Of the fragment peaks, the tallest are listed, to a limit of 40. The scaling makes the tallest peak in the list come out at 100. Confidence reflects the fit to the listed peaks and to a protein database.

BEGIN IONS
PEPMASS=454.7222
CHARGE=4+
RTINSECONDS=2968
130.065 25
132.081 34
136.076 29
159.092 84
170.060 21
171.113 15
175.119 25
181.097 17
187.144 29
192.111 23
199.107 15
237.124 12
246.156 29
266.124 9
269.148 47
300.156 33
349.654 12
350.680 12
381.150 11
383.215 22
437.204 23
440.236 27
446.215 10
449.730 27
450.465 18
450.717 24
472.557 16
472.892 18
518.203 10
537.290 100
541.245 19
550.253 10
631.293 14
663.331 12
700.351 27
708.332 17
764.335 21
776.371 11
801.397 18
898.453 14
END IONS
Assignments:
175.12	y1 +R
246.16	y2 +A
383.22	y3 +H
192.11	y3^2
440.24	y4 +G
537.29	y5 +P
269.15	y5^2
700.35	y6 +Y
350.68	y6^2
801.40	y7 +T
898.45	y8 +P
449.73	y8^2
300.16	y8^3
708.33	y12^2
472.56	y12^3
764.34	b6-NH3
550.25	b9-NH3^2
631.29	b10-H2O^2
450.47	parent-NH3^4
171.11	int. PT-CO
181.10	int. PT-H2O
199.11	int. PT
266.12	int. HQ
381.15	int. HQD
136.08	imm. Y
159.09	imm. W
450.72	parent-NH3^4 isotope
472.89	y12^3 isotope
Sequence: WTIHQDHPTYPGHAR (0.99)
Precursor mass error: -0.2 ppm
Intensity explained: 77%
Backbone bonds with an ion: 9 of 14
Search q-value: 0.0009
Precursor neutral mass: 1814.860 Da
Residues the ladder does not order: W1-I3, H4-H7

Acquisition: Sampled organism(s): Nematostella vectensis. Digestion of the proteins employed trypsin. The peptide ions were fragmented by HCD; the mass spectrometer was Q Exactive.